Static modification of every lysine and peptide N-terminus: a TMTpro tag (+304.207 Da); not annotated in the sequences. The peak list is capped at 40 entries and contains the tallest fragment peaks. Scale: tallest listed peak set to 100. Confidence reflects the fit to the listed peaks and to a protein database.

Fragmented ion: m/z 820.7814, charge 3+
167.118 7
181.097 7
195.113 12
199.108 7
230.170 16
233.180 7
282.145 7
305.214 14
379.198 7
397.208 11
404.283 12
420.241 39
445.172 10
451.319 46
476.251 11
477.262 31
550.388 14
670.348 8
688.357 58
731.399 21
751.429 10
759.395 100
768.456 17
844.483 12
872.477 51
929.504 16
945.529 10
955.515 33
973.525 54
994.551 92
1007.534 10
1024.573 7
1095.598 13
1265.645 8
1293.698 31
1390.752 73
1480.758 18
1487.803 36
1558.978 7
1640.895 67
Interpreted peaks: 451.32 [y1], 550.39 [y2], 768.46 [y3], 994.55 [y5], 1095.60 [y6], 1293.70 [y8], 1390.75 [y9], 1487.80 [y10], 420.24 [b1], 477.26 [b2], 688.36 [b4], 759.40 [b5], 872.48 [b6], 973.53 [b7], 751.43 [y3-NH3], 670.35 [b4-H2O], 955.52 [b7-H2O], 731.40 [a5], 844.48 [a6], 945.53 [a7], 167.12 [int(PP-CO)], 181.10 [int(TP-H2O)], 195.11 [int(PP)], 199.11 [int(TP)], 397.21 [int(PPTT)], 445.17 [int(PEW[Dioxidation])], 305.21 [cleaved tag]
Candidates:
1. DGPNALTPPPTTPEW[Dioxidation]VK | very likely, 90%
Molecular formula: C99[13C]14H176N22[15N]4O34; Explained intensity: 81%; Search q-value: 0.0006; Precursor neutral mass: 2459.322 Da; Order not shown by the fragments: P3-N4, P10-T11, P13-E14

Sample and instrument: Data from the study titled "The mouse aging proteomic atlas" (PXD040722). Sample species: Mus musculus. Cleaved with trypsin. The measurements were made on Orbitrap Fusion Lumos.